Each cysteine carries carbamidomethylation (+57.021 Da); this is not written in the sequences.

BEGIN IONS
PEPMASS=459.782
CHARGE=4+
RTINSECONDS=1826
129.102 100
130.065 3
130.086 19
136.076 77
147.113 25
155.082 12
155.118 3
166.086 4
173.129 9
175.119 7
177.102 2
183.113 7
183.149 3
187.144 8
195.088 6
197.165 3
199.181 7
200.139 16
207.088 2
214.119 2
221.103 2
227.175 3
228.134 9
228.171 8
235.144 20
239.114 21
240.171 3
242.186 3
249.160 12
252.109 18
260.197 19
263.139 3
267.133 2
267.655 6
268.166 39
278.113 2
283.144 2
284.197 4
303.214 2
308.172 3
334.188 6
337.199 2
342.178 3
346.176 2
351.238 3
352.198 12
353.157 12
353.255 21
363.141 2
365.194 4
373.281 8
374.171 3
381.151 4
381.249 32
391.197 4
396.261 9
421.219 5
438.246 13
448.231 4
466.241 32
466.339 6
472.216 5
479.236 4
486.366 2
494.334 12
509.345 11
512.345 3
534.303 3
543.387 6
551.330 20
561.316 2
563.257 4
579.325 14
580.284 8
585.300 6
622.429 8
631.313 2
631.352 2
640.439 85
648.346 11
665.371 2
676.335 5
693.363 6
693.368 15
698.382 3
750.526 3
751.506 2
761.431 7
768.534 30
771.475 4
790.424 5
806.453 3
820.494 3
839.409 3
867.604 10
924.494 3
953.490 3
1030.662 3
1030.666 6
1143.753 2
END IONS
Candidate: LTHNINLYVKPGLILK
ID confidence: confident, 99%
PTMs: none; Intensity explained: 64%; Backbone bonds with an ion: 13 of 15; Protein match: Nucleolar preribosomal GTPase, putative (PF3D7_0528800, Q8I3H9); Protein positions: 347-362; Precursor neutral mass: 1835.099 Da; Order not fixed by the main ion series: L1-H3
Peak labels: {"129.102": "y1-H2O", "640.439": "y6", "136.076": "imm Y", "268.166": "int PGL", "381.249": "int PGLI", "466.241": "b4", "768.534": "y7", "147.113": "y1", "551.330": "a5", "260.197": "y2", "130.086": "y1-NH3", "693.368": "b6", "579.325": "b5", "438.246": "a4", "353.157": "int THN", "352.198": "b3", "494.334": "int PGLIL", "867.604": "y8", "396.261": "int KPGL", "187.144": "y3 2+", "373.281": "y3", "543.387": "y5", "334.188": "b3-H2O", "1030.666": "y9", "479.236": "int HNIN", "448.231": "b4-H2O", "391.197": "int NLY", "365.194": "int HNI", "284.197": "int GLI", "806.453": "b7", "242.186": "y2-H2O", "342.178": "int NIN", "665.371": "a6", "1143.753": "y10", "561.316": "b5-H2O", "751.506": "y7-NH3", "486.366": "y4"}

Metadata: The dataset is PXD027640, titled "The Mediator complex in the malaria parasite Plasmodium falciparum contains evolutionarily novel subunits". Species sampled: Plasmodium falciparum 3D7. The proteins underwent trypsin digestion. Instrument of acquisition: Q Exactive.